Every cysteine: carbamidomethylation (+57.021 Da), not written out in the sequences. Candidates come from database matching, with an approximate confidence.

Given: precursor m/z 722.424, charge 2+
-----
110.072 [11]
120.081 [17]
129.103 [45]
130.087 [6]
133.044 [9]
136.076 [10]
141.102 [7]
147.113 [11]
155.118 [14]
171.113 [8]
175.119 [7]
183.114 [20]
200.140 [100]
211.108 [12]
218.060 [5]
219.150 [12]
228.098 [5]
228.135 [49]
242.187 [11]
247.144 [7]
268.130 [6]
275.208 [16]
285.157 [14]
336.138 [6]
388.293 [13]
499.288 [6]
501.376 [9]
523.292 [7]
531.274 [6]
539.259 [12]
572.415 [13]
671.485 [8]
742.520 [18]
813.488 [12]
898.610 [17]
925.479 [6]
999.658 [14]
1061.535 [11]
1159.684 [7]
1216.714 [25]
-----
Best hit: NLGCTGVAVAILKK
Confidence: 99%
PTMs: only the fixed ones
Elemental formula: C63H114N18O18S
Calculated monoisotopic mass: 1442.8279 Da
Intensity explained: 70%
Source protein: phosphoserine transaminase (ser-7, Q7RWH9)
Organism: Neurospora crassa
Peak labels: 147.113 is y1 | 275.208 is y2 | 388.293 is y3 | 501.376 is y4 | 572.415 is y5 | 671.485 is y6 | 742.520 is y7 | 898.610 is y9 | 999.658 is y10 | 1159.684 is y11 | 1216.714 is y12 | 228.135 is b2 | 285.157 is b3 | 129.103 is y1-H2O | 130.087 is y1-NH3 | 211.108 is b2-NH3 | 268.130 is b3-NH3 | 200.140 is a2 | 171.113 is internal LG | 218.060 is internal GC | 242.187 is internal LK | 133.044 is immonium C(cam)

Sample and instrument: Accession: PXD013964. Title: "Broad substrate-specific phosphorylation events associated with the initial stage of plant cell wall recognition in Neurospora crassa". Species: Neurospora crassa. Conditions of this sample: strain: FGSC 2489; genotype: wild type; medium: Vogel's salts, pre-grown on 2% sucrose; treatment: D-xylose; dose: 2 mM; time: 2 minute. Protease for the digest: trypsin. The mass spectrometer used for acquisition was Q Exactive.